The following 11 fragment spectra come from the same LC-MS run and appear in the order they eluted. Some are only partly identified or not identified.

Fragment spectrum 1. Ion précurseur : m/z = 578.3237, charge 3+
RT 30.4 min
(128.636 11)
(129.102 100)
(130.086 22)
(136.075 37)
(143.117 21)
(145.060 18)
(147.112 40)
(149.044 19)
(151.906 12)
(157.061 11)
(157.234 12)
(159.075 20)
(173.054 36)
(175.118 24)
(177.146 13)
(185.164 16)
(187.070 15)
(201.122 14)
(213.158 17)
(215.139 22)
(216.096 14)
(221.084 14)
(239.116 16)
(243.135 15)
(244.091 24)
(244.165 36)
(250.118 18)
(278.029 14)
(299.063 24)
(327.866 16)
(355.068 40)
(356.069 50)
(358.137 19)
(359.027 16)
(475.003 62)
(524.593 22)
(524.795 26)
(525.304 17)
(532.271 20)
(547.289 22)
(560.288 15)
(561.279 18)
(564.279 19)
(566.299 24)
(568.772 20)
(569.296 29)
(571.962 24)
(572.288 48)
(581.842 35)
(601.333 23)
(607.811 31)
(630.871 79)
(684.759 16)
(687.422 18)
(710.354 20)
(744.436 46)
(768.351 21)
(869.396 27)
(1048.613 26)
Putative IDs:
1. DGANIVIAAKTAQPHPK with an M+2 precursor (prob. 0.90)
Formula: C76H127N23O23; Calculated mass: 1729.9475 Da; Share of listed intensity explained: 31%; Bond coverage: 7 of 16
Identified fragments:
(128.636 11) (?)
(129.102 100) (y1-H2O)
(130.086 22) (y1-NH3)
(136.075 37) (?)
(143.117 21) (?)
(145.060 18) (a2)
(147.112 40) (y1)
(149.044 19) (?)
(151.906 12) (?)
(157.061 11) (?)
(157.234 12) (?)
(159.075 20) (?)
(173.054 36) (b2)
(175.118 24) (?)
(177.146 13) (?)
(185.164 16) (?)
(187.070 15) (?)
(201.122 14) (?)
(213.158 17) (?)
(215.139 22) (?)
(216.096 14) (a3)
(221.084 14) (?)
(239.116 16) (?)
(243.135 15) (?)
(244.091 24) (b3)
(244.165 36) (y2)
(250.118 18) (?)
(278.029 14) (?)
(299.063 24) (?)
(327.866 16) (?)
(355.068 40) (?)
(356.069 50) (?)
(358.137 19) (b4)
(359.027 16) (?)
(475.003 62) (?)
(524.593 22) (?)
(524.795 26) (y10 2+)
(525.304 17) (?)
(532.271 20) (?)
(547.289 22) (?)
(560.288 15) (?)
(561.279 18) (?)
(564.279 19) (?)
(566.299 24) (?)
(568.772 20) (?)
(569.296 29) (?)
(571.962 24) (?)
(572.288 48) (?)
(581.842 35) (?)
(601.333 23) (?)
(607.811 31) (?)
(630.871 79) (y12 2+)
(684.759 16) (?)
(687.422 18) (?)
(710.354 20) (?)
(744.436 46) (y14 2+)
(768.351 21) (?)
(869.396 27) (?)
(1048.613 26) (?)

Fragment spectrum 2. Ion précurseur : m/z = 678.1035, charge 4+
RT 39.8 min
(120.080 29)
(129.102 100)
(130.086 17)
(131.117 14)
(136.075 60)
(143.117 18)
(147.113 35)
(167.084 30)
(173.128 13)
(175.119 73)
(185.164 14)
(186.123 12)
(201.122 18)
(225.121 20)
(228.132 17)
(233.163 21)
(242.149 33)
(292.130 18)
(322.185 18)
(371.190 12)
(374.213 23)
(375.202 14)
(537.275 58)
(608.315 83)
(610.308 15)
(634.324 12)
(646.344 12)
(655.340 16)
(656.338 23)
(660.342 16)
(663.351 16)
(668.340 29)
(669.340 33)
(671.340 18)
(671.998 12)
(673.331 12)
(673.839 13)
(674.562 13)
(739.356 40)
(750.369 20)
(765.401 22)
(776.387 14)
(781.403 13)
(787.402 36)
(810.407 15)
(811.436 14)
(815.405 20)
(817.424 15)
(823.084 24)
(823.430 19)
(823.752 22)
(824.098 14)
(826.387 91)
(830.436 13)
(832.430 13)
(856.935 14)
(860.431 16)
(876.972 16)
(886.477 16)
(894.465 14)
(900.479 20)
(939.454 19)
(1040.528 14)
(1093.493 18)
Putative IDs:
1. IQEAGTEVVKAKAGAGSATLSMAYAGAR with an M+1 precursor (prob. 0.90)
Formula: C115H194N34O39S; Calculated mass: 2707.3963 Da; Share of listed intensity explained: 39%; Bond coverage: 10 of 27
Identified fragments:
(120.080 29) (?)
(129.102 100) (?)
(130.086 17) (?)
(131.117 14) (?)
(136.075 60) (immonium Y)
(143.117 18) (?)
(147.113 35) (?)
(167.084 30) (?)
(173.128 13) (?)
(175.119 73) (y1)
(185.164 14) (?)
(186.123 12) (?)
(201.122 18) (?)
(225.121 20) (b2-NH3)
(228.132 17) (?)
(233.163 21) (?)
(242.149 33) (b2)
(292.130 18) (internal-YAG)
(322.185 18) (?)
(371.190 12) (b3)
(374.213 23) (y4)
(375.202 14) (?)
(537.275 58) (y5)
(608.315 83) (y6)
(610.308 15) (?)
(634.324 12) (?)
(646.344 12) (?)
(655.340 16) (?)
(656.338 23) (?)
(660.342 16) (?)
(663.351 16) (?)
(668.340 29) (?)
(669.340 33) (?)
(671.340 18) (?)
(671.998 12) (?)
(673.331 12) (?)
(673.839 13) (?)
(674.562 13) (?)
(739.356 40) (y7)
(750.369 20) (?)
(765.401 22) (?)
(776.387 14) (?)
(781.403 13) (?)
(787.402 36) (?)
(810.407 15) (b8-H2O)
(811.436 14) (?)
(815.405 20) (?)
(817.424 15) (?)
(823.084 24) (y26 3+)
(823.430 19) (?)
(823.752 22) (?)
(824.098 14) (?)
(826.387 91) (y8)
(830.436 13) (?)
(832.430 13) (?)
(856.935 14) (?)
(860.431 16) (?)
(876.972 16) (b19-NH3 2+)
(886.477 16) (?)
(894.465 14) (?)
(900.479 20) (?)
(939.454 19) (y9)
(1040.528 14) (y10)
(1093.493 18) (?)

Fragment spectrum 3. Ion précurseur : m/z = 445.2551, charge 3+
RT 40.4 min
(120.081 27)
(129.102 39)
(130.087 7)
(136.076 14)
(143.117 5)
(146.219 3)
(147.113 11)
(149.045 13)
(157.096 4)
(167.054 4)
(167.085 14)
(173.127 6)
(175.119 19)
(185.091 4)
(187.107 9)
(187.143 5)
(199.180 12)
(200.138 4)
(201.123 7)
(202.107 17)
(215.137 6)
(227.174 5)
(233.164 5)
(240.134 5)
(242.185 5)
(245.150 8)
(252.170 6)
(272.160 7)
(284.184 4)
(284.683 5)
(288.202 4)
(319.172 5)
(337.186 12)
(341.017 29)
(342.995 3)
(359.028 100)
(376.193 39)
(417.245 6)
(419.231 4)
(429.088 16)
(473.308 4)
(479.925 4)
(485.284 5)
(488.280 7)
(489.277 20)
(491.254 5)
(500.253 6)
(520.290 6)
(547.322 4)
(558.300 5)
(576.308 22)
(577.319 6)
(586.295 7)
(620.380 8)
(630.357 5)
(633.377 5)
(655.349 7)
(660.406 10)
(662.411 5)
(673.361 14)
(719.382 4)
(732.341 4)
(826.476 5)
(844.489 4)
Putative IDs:
1. LKSIAFPSIGSGR with an M+1 precursor (prob. 0.90)
Formula: C60H101N17O17; Calculated mass: 1331.7561 Da; Share of listed intensity explained: 31%; Bond coverage: 7 of 12
Identified fragments:
(120.081 27) (immonium F)
(129.102 39) (?)
(130.087 7) (?)
(136.076 14) (?)
(143.117 5) (?)
(146.219 3) (?)
(147.113 11) (?)
(149.045 13) (?)
(157.096 4) (?)
(167.054 4) (?)
(167.085 14) (?)
(173.127 6) (?)
(175.119 19) (y1)
(185.091 4) (?)
(187.107 9) (?)
(187.143 5) (?)
(199.180 12) (?)
(200.138 4) (?)
(201.123 7) (?)
(202.107 17) (?)
(215.137 6) (?)
(227.174 5) (?)
(233.164 5) (?)
(240.134 5) (?)
(242.185 5) (b2)
(245.150 8) (?)
(252.170 6) (?)
(272.160 7) (internal-SIA)
(284.184 4) (?)
(284.683 5) (?)
(288.202 4) (?)
(319.172 5) (y3)
(337.186 12) (y7 2+)
(341.017 29) (?)
(342.995 3) (?)
(359.028 100) (?)
(376.193 39) (y4)
(417.245 6) (?)
(419.231 4) (internal-SIAF)
(429.088 16) (?)
(473.308 4) (?)
(479.925 4) (?)
(485.284 5) (?)
(488.280 7) (?)
(489.277 20) (y5)
(491.254 5) (?)
(500.253 6) (?)
(520.290 6) (?)
(547.322 4) (?)
(558.300 5) (y6-H2O)
(576.308 22) (y6)
(577.319 6) (?)
(586.295 7) (?)
(620.380 8) (?)
(630.357 5) (?)
(633.377 5) (?)
(655.349 7) (y7-H2O)
(660.406 10) (b6)
(662.411 5) (?)
(673.361 14) (y7)
(719.382 4) (?)
(732.341 4) (?)
(826.476 5) (b8-H2O)
(844.489 4) (b8)

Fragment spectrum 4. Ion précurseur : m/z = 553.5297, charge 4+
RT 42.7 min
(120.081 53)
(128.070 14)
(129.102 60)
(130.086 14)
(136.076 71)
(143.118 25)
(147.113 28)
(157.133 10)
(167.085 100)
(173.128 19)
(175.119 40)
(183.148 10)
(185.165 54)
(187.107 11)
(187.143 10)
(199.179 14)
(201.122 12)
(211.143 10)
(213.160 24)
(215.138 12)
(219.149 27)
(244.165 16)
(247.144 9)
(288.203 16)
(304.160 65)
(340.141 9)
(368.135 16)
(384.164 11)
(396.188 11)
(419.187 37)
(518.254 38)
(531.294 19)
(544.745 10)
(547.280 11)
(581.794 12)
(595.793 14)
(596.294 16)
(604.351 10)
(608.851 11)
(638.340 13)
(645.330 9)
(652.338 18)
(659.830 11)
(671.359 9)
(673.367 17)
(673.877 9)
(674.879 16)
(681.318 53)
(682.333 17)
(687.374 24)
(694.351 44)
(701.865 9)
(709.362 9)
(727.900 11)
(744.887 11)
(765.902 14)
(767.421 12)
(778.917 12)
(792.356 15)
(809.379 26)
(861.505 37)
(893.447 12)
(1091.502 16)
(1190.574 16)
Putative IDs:
1. IVGC[Carbamidomethyl]SVHKGFAFVQYVN[Deamidated]ER (prob. 0.90)
Formula: C100H151N27O28S; Calculated mass: 2210.0943 Da; Share of listed intensity explained: 38%; Bond coverage: 8 of 18
Identified fragments:
(120.081 53) (immonium F)
(128.070 14) (?)
(129.102 60) (?)
(130.086 14) (?)
(136.076 71) (immonium Y)
(143.118 25) (?)
(147.113 28) (?)
(157.133 10) (?)
(167.085 100) (?)
(173.128 19) (?)
(175.119 40) (y1)
(183.148 10) (?)
(185.165 54) (a2)
(187.107 11) (?)
(187.143 10) (?)
(199.179 14) (?)
(201.122 12) (?)
(211.143 10) (?)
(213.160 24) (b2)
(215.138 12) (?)
(219.149 27) (?)
(244.165 16) (?)
(247.144 9) (?)
(288.203 16) (?)
(304.160 65) (y2)
(340.141 9) (?)
(368.135 16) (?)
(384.164 11) (?)
(396.188 11) (y6-H2O 2+)
(419.187 37) (y3)
(518.254 38) (y4)
(531.294 19) (?)
(544.745 10) (?)
(547.280 11) (?)
(581.794 12) (?)
(595.793 14) (?)
(596.294 16) (?)
(604.351 10) (?)
(608.851 11) (?)
(638.340 13) (?)
(645.330 9) (?)
(652.338 18) (b12 2+)
(659.830 11) (?)
(671.359 9) (?)
(673.367 17) (?)
(673.877 9) (?)
(674.879 16) (?)
(681.318 53) (y5)
(682.333 17) (?)
(687.374 24) (?)
(694.351 44) (?)
(701.865 9) (b13 2+)
(709.362 9) (?)
(727.900 11) (?)
(744.887 11) (?)
(765.902 14) (b14 2+)
(767.421 12) (?)
(778.917 12) (?)
(792.356 15) (y6-NH3)
(809.379 26) (y6)
(861.505 37) (?)
(893.447 12) (?)
(1091.502 16) (?)
(1190.574 16) (?)

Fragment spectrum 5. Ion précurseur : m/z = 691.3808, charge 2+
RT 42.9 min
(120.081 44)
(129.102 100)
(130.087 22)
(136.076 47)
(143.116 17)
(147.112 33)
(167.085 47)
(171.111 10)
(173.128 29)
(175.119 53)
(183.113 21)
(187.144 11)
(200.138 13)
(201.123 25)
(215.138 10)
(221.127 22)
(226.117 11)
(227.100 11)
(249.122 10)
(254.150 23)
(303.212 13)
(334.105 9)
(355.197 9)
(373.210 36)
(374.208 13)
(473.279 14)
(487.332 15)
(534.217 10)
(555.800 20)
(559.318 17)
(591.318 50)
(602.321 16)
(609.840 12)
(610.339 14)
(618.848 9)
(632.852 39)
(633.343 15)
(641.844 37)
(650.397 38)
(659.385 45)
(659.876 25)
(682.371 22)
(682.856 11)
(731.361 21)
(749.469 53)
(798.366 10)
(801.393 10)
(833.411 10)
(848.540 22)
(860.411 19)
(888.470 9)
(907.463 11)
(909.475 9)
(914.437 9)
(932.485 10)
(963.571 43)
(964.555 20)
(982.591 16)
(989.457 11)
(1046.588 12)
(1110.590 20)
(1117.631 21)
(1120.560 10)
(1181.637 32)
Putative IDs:
1. VTAM[Oxidation]DVVYALKR (prob. 0.99)
Formula: C61H104N16O18S; Calculated mass: 1380.7435 Da; Share of listed intensity explained: 49%; Bond coverage: 10 of 11; Cleavage: one end was not made by the enzyme
Identified fragments:
(120.081 44) (?)
(129.102 100) (?)
(130.087 22) (?)
(136.076 47) (immonium Y)
(143.116 17) (?)
(147.112 33) (?)
(167.085 47) (?)
(171.111 10) (?)
(173.128 29) (a2)
(175.119 53) (y1)
(183.113 21) (b2-H2O)
(187.144 11) (?)
(200.138 13) (?)
(201.123 25) (b2)
(215.138 10) (?)
(221.127 22) (?)
(226.117 11) (?)
(227.100 11) (?)
(249.122 10) (?)
(254.150 23) (b3-H2O)
(303.212 13) (y2)
(334.105 9) (internal-AM[Oxidation]D)
(355.197 9) (b4-CH4SO)
(373.210 36) (?)
(374.208 13) (?)
(473.279 14) (y8-H2O 2+)
(487.332 15) (y4)
(534.217 10) (b5)
(555.800 20) (y9 2+)
(559.318 17) (y10-CH4SO 2+)
(591.318 50) (y10 2+)
(602.321 16) (?)
(609.840 12) (y11-CH4SO 2+)
(610.339 14) (y11-CH4SO 2+ 13C)
(618.848 9) (?)
(632.852 39) (?)
(633.343 15) (y11-NH3 2+)
(641.844 37) (y11 2+)
(650.397 38) (y5)
(659.385 45) (?)
(659.876 25) (?)
(682.371 22) (parent-H2O 2+)
(682.856 11) (parent-NH3 2+)
(731.361 21) (?)
(749.469 53) (y6)
(798.366 10) (?)
(801.393 10) (?)
(833.411 10) (?)
(848.540 22) (y7)
(860.411 19) (?)
(888.470 9) (?)
(907.463 11) (?)
(909.475 9) (?)
(914.437 9) (?)
(932.485 10) (?)
(963.571 43) (y8)
(964.555 20) (?)
(982.591 16) (?)
(989.457 11) (?)
(1046.588 12) (?)
(1110.590 20) (y9)
(1117.631 21) (y10-CH4SO)
(1120.560 10) (?)
(1181.637 32) (y10)

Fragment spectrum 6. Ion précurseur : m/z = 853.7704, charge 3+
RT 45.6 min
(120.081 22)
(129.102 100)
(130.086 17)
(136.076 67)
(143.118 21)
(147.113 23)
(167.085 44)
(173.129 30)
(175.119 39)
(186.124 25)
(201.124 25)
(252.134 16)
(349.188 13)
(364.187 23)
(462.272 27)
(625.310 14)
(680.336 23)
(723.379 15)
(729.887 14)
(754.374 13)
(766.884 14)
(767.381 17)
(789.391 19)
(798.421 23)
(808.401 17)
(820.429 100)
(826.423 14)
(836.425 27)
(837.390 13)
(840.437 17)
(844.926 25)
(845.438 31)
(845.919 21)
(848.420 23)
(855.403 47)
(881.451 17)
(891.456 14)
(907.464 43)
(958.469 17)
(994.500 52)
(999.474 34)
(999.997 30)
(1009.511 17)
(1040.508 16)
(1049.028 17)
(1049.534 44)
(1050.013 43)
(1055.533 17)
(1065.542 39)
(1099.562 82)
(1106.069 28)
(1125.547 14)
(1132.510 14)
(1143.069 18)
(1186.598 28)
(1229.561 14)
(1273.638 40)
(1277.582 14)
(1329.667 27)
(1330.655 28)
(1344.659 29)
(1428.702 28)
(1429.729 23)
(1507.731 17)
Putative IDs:
1. YGKIVGC[Carbamidomethyl]SVHKGFAFVQYVNER with an M+1 precursor (prob. 0.90)
Formula: C117H176N32O31S; Calculated mass: 2557.2900 Da; Share of listed intensity explained: 24%; Bond coverage: 8 of 21
Identified fragments:
(120.081 22) (immonium F)
(129.102 100) (?)
(130.086 17) (?)
(136.076 67) (immonium Y)
(143.118 21) (?)
(147.113 23) (?)
(167.085 44) (?)
(173.129 30) (?)
(175.119 39) (y1)
(186.124 25) (?)
(201.124 25) (?)
(252.134 16) (?)
(349.188 13) (b3)
(364.187 23) (?)
(462.272 27) (b4)
(625.310 14) (?)
(680.336 23) (y5)
(723.379 15) (?)
(729.887 14) (?)
(754.374 13) (?)
(766.884 14) (?)
(767.381 17) (?)
(789.391 19) (y13-NH3 2+)
(798.421 23) (?)
(808.401 17) (y6)
(820.429 100) (?)
(826.423 14) (b15 2+)
(836.425 27) (?)
(837.390 13) (?)
(840.437 17) (?)
(844.926 25) (?)
(845.438 31) (?)
(845.919 21) (?)
(848.420 23) (?)
(855.403 47) (?)
(881.451 17) (?)
(891.456 14) (?)
(907.464 43) (y7)
(958.469 17) (?)
(994.500 52) (?)
(999.474 34) (y17 2+)
(999.997 30) (?)
(1009.511 17) (?)
(1040.508 16) (y18-NH3 2+)
(1049.028 17) (y18 2+)
(1049.534 44) (y18 2+ 13C)
(1050.013 43) (?)
(1055.533 17) (?)
(1065.542 39) (?)
(1099.562 82) (?)
(1106.069 28) (?)
(1125.547 14) (?)
(1132.510 14) (?)
(1143.069 18) (?)
(1186.598 28) (?)
(1229.561 14) (?)
(1273.638 40) (?)
(1277.582 14) (?)
(1329.667 27) (y11)
(1330.655 28) (?)
(1344.659 29) (?)
(1428.702 28) (?)
(1429.729 23) (?)
(1507.731 17) (?)

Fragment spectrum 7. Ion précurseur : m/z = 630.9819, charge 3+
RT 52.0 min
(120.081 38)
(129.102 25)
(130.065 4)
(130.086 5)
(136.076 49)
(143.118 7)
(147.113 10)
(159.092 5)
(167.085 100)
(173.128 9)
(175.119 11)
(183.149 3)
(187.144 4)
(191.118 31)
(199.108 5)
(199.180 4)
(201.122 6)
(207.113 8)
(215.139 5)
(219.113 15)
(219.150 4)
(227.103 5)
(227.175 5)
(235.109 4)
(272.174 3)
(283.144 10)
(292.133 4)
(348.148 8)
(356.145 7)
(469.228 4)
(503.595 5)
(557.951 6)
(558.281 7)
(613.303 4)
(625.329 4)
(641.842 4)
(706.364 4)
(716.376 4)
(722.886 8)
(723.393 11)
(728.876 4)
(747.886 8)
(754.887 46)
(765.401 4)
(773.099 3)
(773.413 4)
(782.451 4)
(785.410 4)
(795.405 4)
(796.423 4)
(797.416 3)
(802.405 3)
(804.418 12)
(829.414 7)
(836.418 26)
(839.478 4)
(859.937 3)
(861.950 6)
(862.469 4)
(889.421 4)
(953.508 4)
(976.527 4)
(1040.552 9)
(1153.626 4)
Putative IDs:
1. AFYPEEISSM[Oxidation]VLTKMK with an M+1 precursor (prob. 0.80)
2. AFYPEEISSMVLTKM[Oxidation]K with an M+1 precursor (prob. 0.20)
The fragments leave the site open.
Identified fragments under the best match:
(120.081 38) (immonium F)
(129.102 25) (y1-H2O)
(130.065 4) (?)
(130.086 5) (y1-NH3)
(136.076 49) (immonium Y)
(143.118 7) (?)
(147.113 10) (y1)
(159.092 5) (?)
(167.085 100) (?)
(173.128 9) (?)
(175.119 11) (?)
(183.149 3) (?)
(187.144 4) (?)
(191.118 31) (a2)
(199.108 5) (?)
(199.180 4) (?)
(201.122 6) (?)
(207.113 8) (?)
(215.139 5) (?)
(219.113 15) (b2)
(219.150 4) (?)
(227.103 5) (?)
(227.175 5) (?)
(235.109 4) (?)
(272.174 3) (?)
(283.144 10) (?)
(292.133 4) (?)
(348.148 8) (?)
(356.145 7) (internal-PEE)
(469.228 4) (internal-PEEI)
(503.595 5) (y13 3+)
(557.951 6) (y14 3+)
(558.281 7) (y14 3+ 13C)
(613.303 4) (?)
(625.329 4) (?)
(641.842 4) (y11 2+)
(706.364 4) (y12 2+)
(716.376 4) (?)
(722.886 8) (y13-CH4SO 2+)
(723.393 11) (y13-CH4SO 2+ 13C)
(728.876 4) (?)
(747.886 8) (?)
(754.887 46) (y13 2+)
(765.401 4) (?)
(773.099 3) (?)
(773.413 4) (?)
(782.451 4) (?)
(785.410 4) (?)
(795.405 4) (?)
(796.423 4) (?)
(797.416 3) (?)
(802.405 3) (?)
(804.418 12) (y14-CH4SO 2+)
(829.414 7) (?)
(836.418 26) (y14 2+)
(839.478 4) (?)
(859.937 3) (?)
(861.950 6) (?)
(862.469 4) (?)
(889.421 4) (?)
(953.508 4) (y8)
(976.527 4) (?)
(1040.552 9) (y9)
(1153.626 4) (y10)

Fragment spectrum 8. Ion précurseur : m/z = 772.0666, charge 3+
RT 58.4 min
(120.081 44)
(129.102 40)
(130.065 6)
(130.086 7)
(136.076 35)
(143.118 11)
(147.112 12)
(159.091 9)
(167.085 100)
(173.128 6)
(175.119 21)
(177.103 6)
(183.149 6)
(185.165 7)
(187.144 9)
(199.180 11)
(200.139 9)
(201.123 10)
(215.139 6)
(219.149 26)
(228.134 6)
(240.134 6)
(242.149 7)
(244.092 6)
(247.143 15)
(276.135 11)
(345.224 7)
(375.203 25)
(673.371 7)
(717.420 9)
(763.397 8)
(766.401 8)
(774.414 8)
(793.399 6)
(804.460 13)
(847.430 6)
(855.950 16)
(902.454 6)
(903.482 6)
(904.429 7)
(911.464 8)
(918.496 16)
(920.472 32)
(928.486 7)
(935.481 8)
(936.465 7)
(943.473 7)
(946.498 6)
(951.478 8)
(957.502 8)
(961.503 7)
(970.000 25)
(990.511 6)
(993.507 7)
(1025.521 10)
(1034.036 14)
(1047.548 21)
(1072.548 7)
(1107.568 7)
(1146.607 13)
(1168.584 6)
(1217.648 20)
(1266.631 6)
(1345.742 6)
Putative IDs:
1. VFQVEYAMKAVENSSTAIGIR with an M+1 precursor (prob. 0.99)
Formula: C102H165N27O32S; Calculated mass: 2312.1835 Da; Share of listed intensity explained: 55%; Bond coverage: 15 of 20
Identified fragments:
(120.081 44) (immonium F)
(129.102 40) (?)
(130.065 6) (?)
(130.086 7) (?)
(136.076 35) (immonium Y)
(143.118 11) (?)
(147.112 12) (?)
(159.091 9) (?)
(167.085 100) (?)
(173.128 6) (?)
(175.119 21) (y1)
(177.103 6) (?)
(183.149 6) (?)
(185.165 7) (?)
(187.144 9) (?)
(199.180 11) (?)
(200.139 9) (internal-KA)
(201.123 10) (?)
(215.139 6) (?)
(219.149 26) (a2)
(228.134 6) (internal-QV)
(240.134 6) (?)
(242.149 7) (internal-AIG)
(244.092 6) (internal-EN)
(247.143 15) (b2)
(276.135 11) (internal-FQ)
(345.224 7) (y3)
(375.203 25) (b3)
(673.371 7) (y13 2+)
(717.420 9) (y7)
(763.397 8) (?)
(766.401 8) (?)
(774.414 8) (y15 2+)
(793.399 6) (?)
(804.460 13) (y8)
(847.430 6) (y16-NH3 2+)
(855.950 16) (y16 2+)
(902.454 6) (?)
(903.482 6) (?)
(904.429 7) (?)
(911.464 8) (y17-H2O 2+)
(918.496 16) (y9)
(920.472 32) (y17 2+)
(928.486 7) (?)
(935.481 8) (?)
(936.465 7) (?)
(943.473 7) (?)
(946.498 6) (?)
(951.478 8) (?)
(957.502 8) (?)
(961.503 7) (y18-NH3 2+)
(970.000 25) (y18 2+)
(990.511 6) (?)
(993.507 7) (?)
(1025.521 10) (y19-NH3 2+)
(1034.036 14) (y19 2+)
(1047.548 21) (y10)
(1072.548 7) (?)
(1107.568 7) (y20 2+)
(1146.607 13) (y11)
(1168.584 6) (?)
(1217.648 20) (y12)
(1266.631 6) (b11)
(1345.742 6) (y13)

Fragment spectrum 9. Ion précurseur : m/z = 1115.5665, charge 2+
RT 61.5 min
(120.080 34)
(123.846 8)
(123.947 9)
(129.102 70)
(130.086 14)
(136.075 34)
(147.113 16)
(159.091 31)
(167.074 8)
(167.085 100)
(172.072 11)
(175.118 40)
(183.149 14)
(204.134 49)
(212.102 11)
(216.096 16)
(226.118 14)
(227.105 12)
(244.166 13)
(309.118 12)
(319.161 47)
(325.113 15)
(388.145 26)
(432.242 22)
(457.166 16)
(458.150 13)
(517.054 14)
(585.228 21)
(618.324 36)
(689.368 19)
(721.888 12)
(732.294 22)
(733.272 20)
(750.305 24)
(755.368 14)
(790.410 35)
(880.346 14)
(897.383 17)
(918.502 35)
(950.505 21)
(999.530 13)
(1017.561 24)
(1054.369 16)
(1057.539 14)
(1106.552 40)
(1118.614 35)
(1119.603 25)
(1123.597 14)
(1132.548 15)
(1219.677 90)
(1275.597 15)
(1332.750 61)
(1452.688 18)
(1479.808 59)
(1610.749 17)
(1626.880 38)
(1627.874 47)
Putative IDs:
1. DTNGSQFFITTVKTAWLDGK with an M+1 precursor (prob. 0.99)
Formula: C101H153N25O32; Calculated mass: 2228.1113 Da; Share of listed intensity explained: 68%; Bond coverage: 16 of 19
Identified fragments:
(120.080 34) (immonium F)
(123.846 8) (?)
(123.947 9) (?)
(129.102 70) (y1-H2O)
(130.086 14) (y1-NH3)
(136.075 34) (?)
(147.113 16) (y1)
(159.091 31) (immonium W)
(167.074 8) (?)
(167.085 100) (?)
(172.072 11) (internal-NG)
(175.118 40) (?)
(183.149 14) (?)
(204.134 49) (y2)
(212.102 11) (?)
(216.096 16) (internal-TN)
(226.118 14) (?)
(227.105 12) (?)
(244.166 13) (?)
(309.118 12) (?)
(319.161 47) (y3)
(325.113 15) (?)
(388.145 26) (b4)
(432.242 22) (y4)
(457.166 16) (b5-H2O)
(458.150 13) (b5-NH3)
(517.054 14) (?)
(585.228 21) (b6-H2O)
(618.324 36) (y5)
(689.368 19) (y6)
(721.888 12) (?)
(732.294 22) (b7-H2O)
(733.272 20) (b7-NH3)
(750.305 24) (b7)
(755.368 14) (?)
(790.410 35) (y7)
(880.346 14) (b8-NH3)
(897.383 17) (b8)
(918.502 35) (y8)
(950.505 21) (?)
(999.530 13) (?)
(1017.561 24) (y9)
(1054.369 16) (?)
(1057.539 14) (y19 2+)
(1106.552 40) (parent-NH3 2+)
(1118.614 35) (y10)
(1119.603 25) (?)
(1123.597 14) (?)
(1132.548 15) (?)
(1219.677 90) (y11)
(1275.597 15) (?)
(1332.750 61) (y12)
(1452.688 18) (?)
(1479.808 59) (y13)
(1610.749 17) (?)
(1626.880 38) (y14)
(1627.874 47) (y14 13C)

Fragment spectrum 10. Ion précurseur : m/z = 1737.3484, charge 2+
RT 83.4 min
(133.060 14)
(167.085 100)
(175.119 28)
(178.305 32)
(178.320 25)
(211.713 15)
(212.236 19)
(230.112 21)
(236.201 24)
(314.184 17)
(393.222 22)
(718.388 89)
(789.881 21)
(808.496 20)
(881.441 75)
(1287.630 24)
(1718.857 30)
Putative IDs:
1. TQFWLYFAGNLASGGAAGATSLC[Carbamidomethyl]FVYPLDFAR with an M+2 precursor (prob. 0.55)
2. another sequence or form (prob. 0.45)
Identified fragments:
(133.060 14) (?)
(167.085 100) (?)
(175.119 28) (y1)
(178.305 32) (?)
(178.320 25) (?)
(211.713 15) (?)
(212.236 19) (?)
(230.112 21) (b2)
(236.201 24) (?)
(314.184 17) (?)
(393.222 22) (y3)
(718.388 89) (y6)
(789.881 21) (?)
(808.496 20) (?)
(881.441 75) (y7)
(1287.630 24) (y10)
(1718.857 30) (?)

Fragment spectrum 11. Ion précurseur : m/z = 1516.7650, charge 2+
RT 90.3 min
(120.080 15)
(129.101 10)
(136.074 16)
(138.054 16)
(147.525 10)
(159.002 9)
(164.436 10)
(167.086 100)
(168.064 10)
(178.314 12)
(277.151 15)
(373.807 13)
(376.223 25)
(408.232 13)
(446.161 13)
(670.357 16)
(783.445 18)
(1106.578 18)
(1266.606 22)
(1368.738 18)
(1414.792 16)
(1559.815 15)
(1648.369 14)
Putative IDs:
1. YLVLFFYPLDFTFVC[Carbamidomethyl]PTEIVAFSDK with an M+1 precursor (prob. 0.60)
2. another sequence or form (prob. 0.40)
Identified fragments:
(120.080 15) (immonium F)
(129.101 10) (y1-H2O)
(136.074 16) (immonium Y)
(138.054 16) (?)
(147.525 10) (?)
(159.002 9) (?)
(164.436 10) (?)
(167.086 100) (?)
(168.064 10) (?)
(178.314 12) (?)
(277.151 15) (b2)
(373.807 13) (?)
(376.223 25) (b3)
(408.232 13) (?)
(446.161 13) (?)
(670.357 16) (?)
(783.445 18) (b6)
(1106.578 18) (y10)
(1266.606 22) (y11)
(1368.738 18) (?)
(1414.792 16) (?)
(1559.815 15) (?)
(1648.369 14) (?)

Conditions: Material from Homo sapiens was analysed. Proteolysis: trypsin. The mass spectrometer used was Orbitrap Fusion Lumos, with HCD as the fragmentation method.